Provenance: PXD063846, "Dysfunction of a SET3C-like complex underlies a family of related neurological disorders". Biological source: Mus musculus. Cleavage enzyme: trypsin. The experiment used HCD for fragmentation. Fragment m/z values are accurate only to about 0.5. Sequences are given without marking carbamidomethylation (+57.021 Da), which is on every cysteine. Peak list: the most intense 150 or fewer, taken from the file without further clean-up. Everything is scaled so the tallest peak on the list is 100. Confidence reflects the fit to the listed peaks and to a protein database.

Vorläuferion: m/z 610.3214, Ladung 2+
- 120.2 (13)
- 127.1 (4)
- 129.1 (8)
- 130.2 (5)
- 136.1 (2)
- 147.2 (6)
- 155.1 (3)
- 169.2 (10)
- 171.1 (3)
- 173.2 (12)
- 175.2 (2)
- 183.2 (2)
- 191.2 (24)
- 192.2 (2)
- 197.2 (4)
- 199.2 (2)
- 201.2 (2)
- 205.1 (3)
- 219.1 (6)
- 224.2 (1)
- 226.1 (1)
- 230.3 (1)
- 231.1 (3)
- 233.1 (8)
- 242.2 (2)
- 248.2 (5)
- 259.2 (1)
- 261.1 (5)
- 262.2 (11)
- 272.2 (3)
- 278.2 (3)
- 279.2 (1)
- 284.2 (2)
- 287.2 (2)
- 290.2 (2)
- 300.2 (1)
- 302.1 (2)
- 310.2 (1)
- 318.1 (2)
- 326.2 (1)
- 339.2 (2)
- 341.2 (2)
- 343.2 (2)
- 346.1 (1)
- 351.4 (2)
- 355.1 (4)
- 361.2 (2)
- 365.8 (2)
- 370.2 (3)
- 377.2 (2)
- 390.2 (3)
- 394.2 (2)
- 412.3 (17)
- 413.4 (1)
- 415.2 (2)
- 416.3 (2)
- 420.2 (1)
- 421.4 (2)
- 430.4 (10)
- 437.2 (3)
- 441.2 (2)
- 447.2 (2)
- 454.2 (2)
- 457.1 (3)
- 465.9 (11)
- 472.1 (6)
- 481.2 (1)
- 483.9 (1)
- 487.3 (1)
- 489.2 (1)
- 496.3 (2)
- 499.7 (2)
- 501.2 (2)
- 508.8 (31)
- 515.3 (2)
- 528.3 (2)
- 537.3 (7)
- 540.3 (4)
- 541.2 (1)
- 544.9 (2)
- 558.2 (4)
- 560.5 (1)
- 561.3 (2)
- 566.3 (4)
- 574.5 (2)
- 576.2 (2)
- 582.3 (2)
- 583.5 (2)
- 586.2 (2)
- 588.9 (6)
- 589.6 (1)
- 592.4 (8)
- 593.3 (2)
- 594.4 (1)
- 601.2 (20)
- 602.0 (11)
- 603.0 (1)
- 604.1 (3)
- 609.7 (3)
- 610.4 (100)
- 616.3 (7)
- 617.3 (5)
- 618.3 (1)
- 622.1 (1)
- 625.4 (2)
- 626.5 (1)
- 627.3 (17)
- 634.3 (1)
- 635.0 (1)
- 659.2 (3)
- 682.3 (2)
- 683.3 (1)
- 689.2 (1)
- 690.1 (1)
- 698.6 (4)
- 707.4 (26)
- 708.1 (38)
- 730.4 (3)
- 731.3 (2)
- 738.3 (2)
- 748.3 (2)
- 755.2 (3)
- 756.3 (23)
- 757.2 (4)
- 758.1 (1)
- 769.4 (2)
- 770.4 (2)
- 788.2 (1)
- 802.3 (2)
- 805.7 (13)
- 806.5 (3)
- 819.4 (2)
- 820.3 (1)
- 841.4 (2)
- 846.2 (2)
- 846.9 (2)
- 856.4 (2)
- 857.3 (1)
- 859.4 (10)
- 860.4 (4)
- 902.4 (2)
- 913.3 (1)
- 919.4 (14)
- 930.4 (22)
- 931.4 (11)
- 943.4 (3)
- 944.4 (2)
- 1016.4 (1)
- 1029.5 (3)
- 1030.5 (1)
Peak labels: y1+ +T = 120.2; y2+ +A = 191.2; y3+ +V = 290.2; y4+ +A = 361.2; b2+ +KL = 242.2; b3+ +Q = 370.2; b6+ +SCL = 730.4; b7+ +E = 859.4; b7++ = 430.4; b8+ +A = 930.4; b8++ = 465.9; b9+ +V = 1029.5; y3-H2O+ = 272.2; b2-H2O+ = 224.2; b7-H2O+ = 841.4; prec-H2O++ = 601.2; b7+ 13C = 860.4; b8+ 13C = 931.4; b9+ 13C = 1030.5
Top hit: KLQSCLEAVAT (confidence 0.99)
Mods: only the fixed ones
Formula: C51H90N14O18S
Calculated monoisotopic mass: 1218.6278 Da
Precursor mass error: +0.3 ppm
Bonds covered: 7 of 10
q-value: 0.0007
Organism: Mus musculus